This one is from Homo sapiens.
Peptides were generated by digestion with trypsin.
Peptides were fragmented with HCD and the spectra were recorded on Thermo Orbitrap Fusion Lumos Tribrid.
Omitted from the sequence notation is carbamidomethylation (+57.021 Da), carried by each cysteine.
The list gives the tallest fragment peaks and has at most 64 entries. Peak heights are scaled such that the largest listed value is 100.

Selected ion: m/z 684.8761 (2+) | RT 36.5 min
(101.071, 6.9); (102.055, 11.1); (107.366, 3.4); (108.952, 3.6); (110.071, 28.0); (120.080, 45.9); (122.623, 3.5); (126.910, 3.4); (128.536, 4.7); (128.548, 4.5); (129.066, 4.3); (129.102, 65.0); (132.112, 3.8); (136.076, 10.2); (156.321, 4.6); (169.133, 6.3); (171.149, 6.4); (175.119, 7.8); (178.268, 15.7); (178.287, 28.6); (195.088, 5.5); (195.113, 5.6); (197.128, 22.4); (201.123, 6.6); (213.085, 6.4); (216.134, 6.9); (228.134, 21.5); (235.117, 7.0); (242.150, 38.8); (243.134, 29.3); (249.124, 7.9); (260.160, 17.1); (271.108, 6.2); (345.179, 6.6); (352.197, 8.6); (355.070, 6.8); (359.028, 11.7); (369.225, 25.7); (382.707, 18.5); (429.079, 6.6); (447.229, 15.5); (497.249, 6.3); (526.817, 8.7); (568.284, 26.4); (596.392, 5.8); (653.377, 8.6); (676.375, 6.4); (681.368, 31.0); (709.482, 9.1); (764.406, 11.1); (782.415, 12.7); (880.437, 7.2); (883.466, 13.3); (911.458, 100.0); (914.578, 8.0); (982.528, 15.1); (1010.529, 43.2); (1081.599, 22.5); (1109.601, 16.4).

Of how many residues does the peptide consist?
Peptide length = 12 residues.

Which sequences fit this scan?
RNPEAITEVVQL
Estimated confidence: 0.99

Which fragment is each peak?
911.458 is b8, 1010.529 is b9, 242.150 is y2-H2O, 681.368 is b6, 243.134 is y2-NH3, 568.284 is b5, 1081.599 is a10, 382.707 is b7-H2O(2+), 260.160 is y2, 1109.601 is b10, 447.229 is b8-H2O(2+), 982.528 is a9, 883.466 is a8, 782.415 is b7, 102.055 is imm(E), 764.406 is b7-H2O, 653.377 is a6, 101.071 is imm(Q), 497.249 is b4

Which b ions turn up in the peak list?
b4, b5, b6, b7, b8, b9 and b10.

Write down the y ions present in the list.
y2.